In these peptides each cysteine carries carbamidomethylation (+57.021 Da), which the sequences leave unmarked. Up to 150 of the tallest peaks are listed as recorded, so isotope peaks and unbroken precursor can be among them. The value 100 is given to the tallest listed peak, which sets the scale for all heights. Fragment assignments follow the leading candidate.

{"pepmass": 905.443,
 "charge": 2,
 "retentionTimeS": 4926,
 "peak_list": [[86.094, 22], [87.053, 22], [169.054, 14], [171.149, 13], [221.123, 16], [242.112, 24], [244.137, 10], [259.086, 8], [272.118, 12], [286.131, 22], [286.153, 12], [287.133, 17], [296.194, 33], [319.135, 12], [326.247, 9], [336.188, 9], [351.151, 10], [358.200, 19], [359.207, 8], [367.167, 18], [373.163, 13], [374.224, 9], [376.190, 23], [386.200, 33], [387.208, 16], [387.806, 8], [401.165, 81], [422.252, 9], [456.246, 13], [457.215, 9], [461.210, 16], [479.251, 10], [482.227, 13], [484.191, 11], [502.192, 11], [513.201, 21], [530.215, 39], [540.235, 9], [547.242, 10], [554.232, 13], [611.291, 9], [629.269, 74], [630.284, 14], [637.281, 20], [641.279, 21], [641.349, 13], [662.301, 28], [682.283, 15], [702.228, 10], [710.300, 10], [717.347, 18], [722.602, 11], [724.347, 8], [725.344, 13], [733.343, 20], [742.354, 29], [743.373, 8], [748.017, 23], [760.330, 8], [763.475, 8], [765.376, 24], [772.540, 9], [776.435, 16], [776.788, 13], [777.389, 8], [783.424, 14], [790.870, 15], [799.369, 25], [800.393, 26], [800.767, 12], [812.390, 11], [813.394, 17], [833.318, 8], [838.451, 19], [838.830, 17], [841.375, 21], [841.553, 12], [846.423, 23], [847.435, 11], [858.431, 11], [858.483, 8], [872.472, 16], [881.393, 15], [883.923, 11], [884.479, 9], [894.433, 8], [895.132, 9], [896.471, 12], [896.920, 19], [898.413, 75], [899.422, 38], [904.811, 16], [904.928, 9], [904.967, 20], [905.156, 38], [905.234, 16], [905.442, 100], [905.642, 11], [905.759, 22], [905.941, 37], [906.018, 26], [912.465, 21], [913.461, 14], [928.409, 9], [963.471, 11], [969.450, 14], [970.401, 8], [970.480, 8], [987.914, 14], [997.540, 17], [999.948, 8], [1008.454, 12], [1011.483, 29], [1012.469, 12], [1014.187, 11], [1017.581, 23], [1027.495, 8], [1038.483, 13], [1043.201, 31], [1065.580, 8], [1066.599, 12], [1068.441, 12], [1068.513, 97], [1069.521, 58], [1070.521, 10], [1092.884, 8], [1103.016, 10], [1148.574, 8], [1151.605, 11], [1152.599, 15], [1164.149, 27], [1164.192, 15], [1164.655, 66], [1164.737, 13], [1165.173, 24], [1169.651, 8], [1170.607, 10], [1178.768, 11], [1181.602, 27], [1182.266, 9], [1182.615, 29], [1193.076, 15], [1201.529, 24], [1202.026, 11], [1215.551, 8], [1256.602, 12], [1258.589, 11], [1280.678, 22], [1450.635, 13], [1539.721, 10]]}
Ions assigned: {"641.279": "y5", "841.375": "y7 +SL", "898.413": "y8 +G", "1011.483": "y9 +L", "1068.513": "y10 +G", "1181.602": "y11 +L", "1280.678": "y12 +V", "272.118": "b3 +N(deam)GV", "401.165": "b4 +E", "530.215": "b5 +E", "629.269": "b6 +V", "742.354": "b7 +L", "799.369": "b8 +G", "912.465": "b9 +L", "881.393": "y8-NH3", "724.347": "b7-H2O", "725.344": "b7-NH3", "1151.605": "b12-H2O", "1152.599": "b12-NH3", "896.920": "p-NH3++", "905.442": "p++", "86.094": "imm. L/I", "899.422": "y8 iso1", "905.941": "p++ iso1", "913.461": "b9 iso1", "1069.521": "y10 iso1", "1070.521": "y10 iso2", "1182.615": "y11 iso1"}
Ranked matches:
1. N(deam)GVEEVLGLGSLSDYEK [very likely, 85%]
Molecular formula: C78H124N18O31 | Theoretical neutral mass: 1808.8680 Da | Matched intensity: 35% | Backbone bonds with an ion: 9 of 16 | Measured neutral mass: 1808.871 Da | Order not shown by the fragments: N1-V3, S11-L12, S13-K17

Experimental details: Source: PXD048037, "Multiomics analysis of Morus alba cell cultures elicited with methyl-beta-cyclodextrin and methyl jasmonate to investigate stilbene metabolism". Biological source: Morus alba. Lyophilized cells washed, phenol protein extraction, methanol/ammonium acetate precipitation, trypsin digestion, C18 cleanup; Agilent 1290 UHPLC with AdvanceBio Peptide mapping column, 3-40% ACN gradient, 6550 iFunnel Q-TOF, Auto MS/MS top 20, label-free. Sample conditions: material: suspension culture cells; extract: total protein, phenol extraction, tryptic digest; time: 72 h. Digestion was done with trypsin. How were the spectra acquired? On 6550 iFunnel Q-TOF LC/MS, using CID.